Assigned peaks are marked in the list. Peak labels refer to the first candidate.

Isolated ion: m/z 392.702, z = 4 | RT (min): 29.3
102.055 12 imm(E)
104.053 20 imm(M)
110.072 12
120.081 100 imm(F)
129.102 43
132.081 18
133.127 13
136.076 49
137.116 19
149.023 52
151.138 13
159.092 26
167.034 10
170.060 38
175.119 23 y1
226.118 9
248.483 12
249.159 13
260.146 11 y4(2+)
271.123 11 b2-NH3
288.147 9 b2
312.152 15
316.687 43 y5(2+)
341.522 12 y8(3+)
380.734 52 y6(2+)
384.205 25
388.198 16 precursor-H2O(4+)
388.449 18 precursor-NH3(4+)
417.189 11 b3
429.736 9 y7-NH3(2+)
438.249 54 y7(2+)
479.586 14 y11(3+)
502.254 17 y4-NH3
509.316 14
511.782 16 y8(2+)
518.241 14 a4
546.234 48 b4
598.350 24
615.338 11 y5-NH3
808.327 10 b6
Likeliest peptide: MREEFDKIGMRR, probability 99%
Modifications: none
Molecular formula: C65H110N22O19S2
Protein match: Cleavage and polyadenylation specificity factor subunit 5 (NUDT21, O43809)
Position in protein: 67-78
Protein's organism: Homo sapiens
Neutral mass: 1566.779 Da

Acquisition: Sample source (organism): Homo sapiens. Proteolysis: trypsin. Note that fragmentation was by HCD.